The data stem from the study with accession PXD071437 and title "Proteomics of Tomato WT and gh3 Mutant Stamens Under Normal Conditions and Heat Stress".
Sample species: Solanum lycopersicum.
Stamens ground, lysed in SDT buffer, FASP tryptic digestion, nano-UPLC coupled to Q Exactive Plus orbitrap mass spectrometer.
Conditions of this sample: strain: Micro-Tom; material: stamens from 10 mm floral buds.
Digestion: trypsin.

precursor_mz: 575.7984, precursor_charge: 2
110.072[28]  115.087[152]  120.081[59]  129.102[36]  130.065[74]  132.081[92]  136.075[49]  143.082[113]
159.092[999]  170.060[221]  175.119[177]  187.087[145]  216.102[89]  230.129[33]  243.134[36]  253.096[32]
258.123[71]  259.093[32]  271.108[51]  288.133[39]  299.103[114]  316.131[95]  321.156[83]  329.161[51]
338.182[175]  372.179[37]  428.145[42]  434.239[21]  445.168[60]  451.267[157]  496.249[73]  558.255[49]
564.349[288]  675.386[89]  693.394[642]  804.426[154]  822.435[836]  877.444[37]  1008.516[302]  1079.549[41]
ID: AAWEELIYR
Estimated probability: 99%
Runners-up: none in contention
Mods: none; Molecular formula: C54H79N13O15; Calculated mass: 1149.5819 Da; From protein: dihydropyrimidine dehydrogenase (NADP(+)) (PYD1A, Q8H6B5); Residues: 170-178; Protein's organism: Solanum lycopersicum
Fragment matches:
y1 175.119
y2 338.182
y3 451.267
y4 564.349
y5 693.394
y6 822.435
y7 1008.516
y8 1079.549
b2 143.082
b3 329.161
y2-17 321.156
y3-17 434.239
y5-18 675.386
y6-18 804.426
y7-17^2 496.249
a2 115.087
int AW-28 230.129
int EL 243.134
int AW 258.123
int EE 259.093
int WE-28 288.133
int WE 316.131
int EEL 372.179
int WEE 445.168
int WEEL 558.255
Y immonium 136.075
W immonium 159.092